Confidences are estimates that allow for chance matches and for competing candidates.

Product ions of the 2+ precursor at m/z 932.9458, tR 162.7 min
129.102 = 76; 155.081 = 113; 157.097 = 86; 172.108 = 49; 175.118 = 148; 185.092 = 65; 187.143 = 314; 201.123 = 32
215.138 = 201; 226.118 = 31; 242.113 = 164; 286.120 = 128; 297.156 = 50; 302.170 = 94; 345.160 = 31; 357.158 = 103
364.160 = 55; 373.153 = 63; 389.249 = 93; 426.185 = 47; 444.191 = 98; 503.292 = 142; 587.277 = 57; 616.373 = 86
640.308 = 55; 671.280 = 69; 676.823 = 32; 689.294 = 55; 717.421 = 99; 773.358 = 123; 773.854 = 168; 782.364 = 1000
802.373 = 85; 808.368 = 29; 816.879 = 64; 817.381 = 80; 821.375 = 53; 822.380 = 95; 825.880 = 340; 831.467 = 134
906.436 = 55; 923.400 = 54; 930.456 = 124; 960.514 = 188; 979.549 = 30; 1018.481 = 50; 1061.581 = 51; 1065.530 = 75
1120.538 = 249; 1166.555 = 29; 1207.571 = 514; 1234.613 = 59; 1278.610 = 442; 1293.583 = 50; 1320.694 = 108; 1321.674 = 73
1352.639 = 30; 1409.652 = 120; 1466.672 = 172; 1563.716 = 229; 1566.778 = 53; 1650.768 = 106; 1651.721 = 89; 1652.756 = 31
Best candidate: TISPGMASC(+57.02)ENTLNTLR
Confidence: 0.99
Modifications: carbamidomethylation on C9
Mass error: -2.6 ppm
Matched intensity: 78%
Ions assigned:
PG internal	155.08
SP-CO internal	157.10
y1	175.12
SP internal	185.09
a2	187.14
IS internal	201.12
b2	215.14
SPG internal	242.11
PGM internal	286.12
b3	302.17
PGMA internal	357.16
SPGM internal	373.15
y3	389.25
PGMAS internal	444.19
y4	503.29
b6	587.28
y5	616.37
b7-H2O	640.31
y6	717.42
y14-H2O^2	773.36
y14-NH3^2	773.85
y14^2	782.36
y15-H2O^2	816.88
y15-H2O^2+i	817.38
y15^2	825.88
y7	831.47
y8	960.51
y9	1120.54
y10	1207.57
y11	1278.61
y12	1409.65
y13	1466.67
y14	1563.72
y15	1650.77

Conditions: Sample species: Homo sapiens. Sample details: strain: K562; treatment: none (nuclear proteome); extract: nuclear extract, FASP digest; method: label-free, SAX fractionation; fraction: SAX pH 11. Ion dissociation was performed by HCD.